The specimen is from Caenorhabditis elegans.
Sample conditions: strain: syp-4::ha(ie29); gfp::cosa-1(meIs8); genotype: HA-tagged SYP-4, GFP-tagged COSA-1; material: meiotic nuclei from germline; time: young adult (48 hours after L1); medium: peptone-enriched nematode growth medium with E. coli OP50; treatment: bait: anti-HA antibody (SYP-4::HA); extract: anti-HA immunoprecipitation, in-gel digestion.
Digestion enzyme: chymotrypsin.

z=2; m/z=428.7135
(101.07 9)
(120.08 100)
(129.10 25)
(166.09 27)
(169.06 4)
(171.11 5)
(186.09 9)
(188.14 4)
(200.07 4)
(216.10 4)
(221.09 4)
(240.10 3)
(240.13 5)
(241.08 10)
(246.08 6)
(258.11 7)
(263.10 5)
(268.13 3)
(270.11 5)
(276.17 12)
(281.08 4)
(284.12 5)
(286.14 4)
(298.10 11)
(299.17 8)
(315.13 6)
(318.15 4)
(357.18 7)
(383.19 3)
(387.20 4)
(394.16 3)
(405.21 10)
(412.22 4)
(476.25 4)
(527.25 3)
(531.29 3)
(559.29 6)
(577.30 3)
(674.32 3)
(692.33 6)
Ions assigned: {"166.09": "y1 +F", "276.17": "b2 +FK", "405.21": "b3 +E", "476.25": "b4 +A", "577.30": "b5 +T", "263.10": "y2-NH3", "692.33": "y6-NH3", "387.20": "b3-H2O", "559.29": "b5-H2O", "674.32": "b6-NH3", "216.10": "int TN", "120.08": "imm. F"}
Candidate peptides:
#1 FKEATNF	high, 99%
Modified residues: none; Monoisotopic mass: 855.4127 Da; Mass error: -0.3 ppm; Explained intensity: 52%; Measured neutral mass: 855.412 Da; Specificity: one end was not made by the enzyme; Stretches of unproven order: F1-K2